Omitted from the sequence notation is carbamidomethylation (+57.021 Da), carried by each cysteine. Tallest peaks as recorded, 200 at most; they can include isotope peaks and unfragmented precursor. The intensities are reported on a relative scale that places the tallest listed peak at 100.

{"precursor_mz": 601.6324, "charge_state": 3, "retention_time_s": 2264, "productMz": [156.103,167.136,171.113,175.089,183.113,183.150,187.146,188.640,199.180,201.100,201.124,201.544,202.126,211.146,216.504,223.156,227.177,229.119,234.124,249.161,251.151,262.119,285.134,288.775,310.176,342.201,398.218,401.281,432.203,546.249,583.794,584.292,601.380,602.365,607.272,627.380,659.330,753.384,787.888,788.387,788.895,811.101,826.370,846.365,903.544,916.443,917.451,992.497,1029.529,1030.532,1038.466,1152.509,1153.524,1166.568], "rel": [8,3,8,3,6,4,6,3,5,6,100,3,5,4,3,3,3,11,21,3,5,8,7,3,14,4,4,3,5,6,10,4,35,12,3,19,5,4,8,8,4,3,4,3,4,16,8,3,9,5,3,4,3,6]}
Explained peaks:
a2	201.124
a2 iso1	202.126
internal HI-CO	223.156
b2	229.119
internal NF-CO	234.124
internal HI	251.151
internal NF	262.119
internal FH	285.134
y2	310.176
internal FHI	398.218
internal FFH	432.203
internal NFFH	546.249
y9++	583.794
y9++ iso1	584.292
y6	753.384
y12++	787.888
y12++ iso1	788.387
y12++ iso2	788.895
y7	916.443
y7 iso1	917.451
y8	1029.529
y8 iso1	1030.532
Proposed sequence: DINFFHIYESNIYK [strong]
Modifications: none; Theoretical neutral mass: 1801.8675 Da; Error: +4.3 ppm; Matched intensity: 59%; Neutral mass: 1801.875 Da

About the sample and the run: Sample conditions: organism: Plasmodium falciparum; strain: NF54; extract: streptavidin pull-down of biotinylated proteins; method: nanoLC-MS/MS Orbitrap Exploris 480 DDA positive mode. The digest was prepared with trypsin. Fragmentation: HCD.